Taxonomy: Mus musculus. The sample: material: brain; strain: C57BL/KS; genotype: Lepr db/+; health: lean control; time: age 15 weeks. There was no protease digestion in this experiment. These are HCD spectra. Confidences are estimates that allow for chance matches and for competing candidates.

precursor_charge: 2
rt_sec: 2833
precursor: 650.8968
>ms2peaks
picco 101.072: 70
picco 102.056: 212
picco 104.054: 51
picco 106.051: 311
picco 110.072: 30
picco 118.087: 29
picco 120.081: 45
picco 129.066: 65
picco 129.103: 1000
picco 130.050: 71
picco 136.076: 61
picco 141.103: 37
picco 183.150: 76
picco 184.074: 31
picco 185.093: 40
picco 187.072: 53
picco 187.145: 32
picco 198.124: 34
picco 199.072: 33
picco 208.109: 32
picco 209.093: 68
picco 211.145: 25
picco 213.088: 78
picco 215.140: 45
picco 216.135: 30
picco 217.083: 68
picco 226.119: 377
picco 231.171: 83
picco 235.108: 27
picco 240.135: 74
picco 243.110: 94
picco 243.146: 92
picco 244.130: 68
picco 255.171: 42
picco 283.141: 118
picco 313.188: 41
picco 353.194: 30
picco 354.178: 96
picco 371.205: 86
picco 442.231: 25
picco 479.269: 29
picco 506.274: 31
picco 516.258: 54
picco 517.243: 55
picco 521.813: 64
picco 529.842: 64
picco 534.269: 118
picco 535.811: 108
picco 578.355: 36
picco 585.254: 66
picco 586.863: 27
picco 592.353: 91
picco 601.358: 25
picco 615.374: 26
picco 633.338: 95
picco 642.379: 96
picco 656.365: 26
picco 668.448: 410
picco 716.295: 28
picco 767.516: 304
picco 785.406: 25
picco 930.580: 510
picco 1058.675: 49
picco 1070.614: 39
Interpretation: AGNKYVPRAILV (high, 99%)
Molecular formula: C60H101N17O15
Calculated mass: 1299.7663 Da
Error: +9.8 ppm
Explained intensity: 46%
Cleavages seen: 9 of 11
Identified fragments: 101.072 a2 | 118.087 y1 | 129.066 b2 | 136.076 Imm-Y | 231.171 y2 | 243.110 b3 | 243.146 int NK | 353.194 b4-H2O | 354.178 b4-NH3 | 371.205 b4 | 479.269 b9²⁺ | 506.274 a5 | 516.258 b5-H2O | 517.243 b5-NH3 | 529.842 y9²⁺ | 534.269 b5 | 535.811 b10²⁺ | 578.355 y10-NH3²⁺ | 586.863 y10²⁺ | 592.353 b11²⁺ | 615.374 y11²⁺ | 633.338 b6 | 642.379 precursor-NH3²⁺ | 668.448 y6 | 767.516 y7 | 930.580 y8 | 1058.675 y9 | 1070.614 b10